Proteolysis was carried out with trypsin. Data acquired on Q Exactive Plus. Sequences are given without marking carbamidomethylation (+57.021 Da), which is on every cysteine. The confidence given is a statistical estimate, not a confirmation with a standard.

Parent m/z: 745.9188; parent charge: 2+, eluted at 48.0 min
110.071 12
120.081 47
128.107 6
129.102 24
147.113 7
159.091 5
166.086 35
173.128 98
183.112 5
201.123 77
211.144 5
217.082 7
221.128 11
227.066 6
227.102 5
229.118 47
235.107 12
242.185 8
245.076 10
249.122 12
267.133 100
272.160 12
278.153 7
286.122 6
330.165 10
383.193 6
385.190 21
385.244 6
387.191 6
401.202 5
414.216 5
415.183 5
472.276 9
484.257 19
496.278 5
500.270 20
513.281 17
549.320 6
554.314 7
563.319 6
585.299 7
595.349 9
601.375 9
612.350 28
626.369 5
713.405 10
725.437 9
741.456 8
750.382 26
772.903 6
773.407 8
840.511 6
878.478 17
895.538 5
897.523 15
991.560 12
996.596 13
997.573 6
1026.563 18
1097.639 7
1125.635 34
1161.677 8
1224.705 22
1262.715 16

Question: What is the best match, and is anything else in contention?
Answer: VETGLLKPGMVVTF (confident)

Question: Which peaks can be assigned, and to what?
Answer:
  166.09 y1+
  267.13 y2+
  750.38 y7+
  878.48 y8+
  991.56 y9+
  1161.68 y11+
  1262.72 y12+
  229.12 b2+
  330.17 b3+
  387.19 b4+
  500.27 b5+
  741.46 b7+
  1026.56 b10+
  1125.64 b11+
  563.32 b11++
  1224.71 b12+
  249.12 y2-H2O+
  595.35 b6-H2O+
  554.31 b11-H2O++
  201.12 a2+
  472.28 a5+
  1097.64 a11+
  242.19 int LK
  272.16 int TGL
  286.12 int PGM
  385.19 int PGMV
  385.24 int TGLL
  401.20 int ETGL
  414.22 int KPGM
  484.26 int PGMVV
  120.08 immonium F

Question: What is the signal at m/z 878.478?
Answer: Peak at m/z 878.478, assigned y8+: the last 8 residues (KPGMVVTF), charge 1+.

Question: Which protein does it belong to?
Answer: Elongation factor 1-alpha (NEZAVI_LOCUS14427, A0A9P0HRN9), residues 267 to 280.

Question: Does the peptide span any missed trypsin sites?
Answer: It has none.